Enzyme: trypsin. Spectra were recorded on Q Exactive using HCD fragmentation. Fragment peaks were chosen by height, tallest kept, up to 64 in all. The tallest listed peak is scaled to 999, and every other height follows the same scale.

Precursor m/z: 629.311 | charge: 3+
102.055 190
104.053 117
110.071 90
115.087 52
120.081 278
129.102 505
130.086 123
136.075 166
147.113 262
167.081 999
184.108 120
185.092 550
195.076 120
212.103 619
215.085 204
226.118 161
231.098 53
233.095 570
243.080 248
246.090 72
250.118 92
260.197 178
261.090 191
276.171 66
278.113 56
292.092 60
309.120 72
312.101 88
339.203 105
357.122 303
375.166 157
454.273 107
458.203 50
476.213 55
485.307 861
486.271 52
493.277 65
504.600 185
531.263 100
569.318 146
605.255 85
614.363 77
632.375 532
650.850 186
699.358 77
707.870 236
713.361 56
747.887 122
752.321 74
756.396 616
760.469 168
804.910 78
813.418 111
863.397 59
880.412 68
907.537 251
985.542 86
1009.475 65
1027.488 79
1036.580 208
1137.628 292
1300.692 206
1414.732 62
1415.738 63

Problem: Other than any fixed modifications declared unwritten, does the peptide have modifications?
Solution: Nope.

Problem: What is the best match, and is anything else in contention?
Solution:
#1 EMNPNYTEFKFPQIK, 99%

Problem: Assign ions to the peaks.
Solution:
147.11 y1+
260.20 y2+
485.31 y4+
632.38 y5+
760.47 y6+
907.54 y7+
454.27 y7++
1036.58 y8+
1137.63 y9+
569.32 y9++
1300.69 y10+
650.85 y10++
1414.73 y11+
707.87 y11++
756.40 y12++
504.60 y12+++
813.42 y13++
261.09 b2+
129.10 y1-H2O+
130.09 y1-NH3+
699.36 y11-NH3++
747.89 y12-NH3++
804.91 y13-NH3++
243.08 b2-H2O+
357.12 b3-H2O+
102.06 a1+
233.10 a2+
184.11 int NP-CO
212.10 int NP
226.12 int PQ
231.10 int TE
246.09 int MN
250.12 int NY-CO
276.17 int FK
278.11 int NY
339.20 int PQI
375.17 int PNY
476.21 int PNYT
486.27 int FPQI
605.26 int PNYTE
752.32 int PNYTEF
104.05 imm. M
120.08 imm. F
136.08 imm. Y
1415.74 y11+ isotope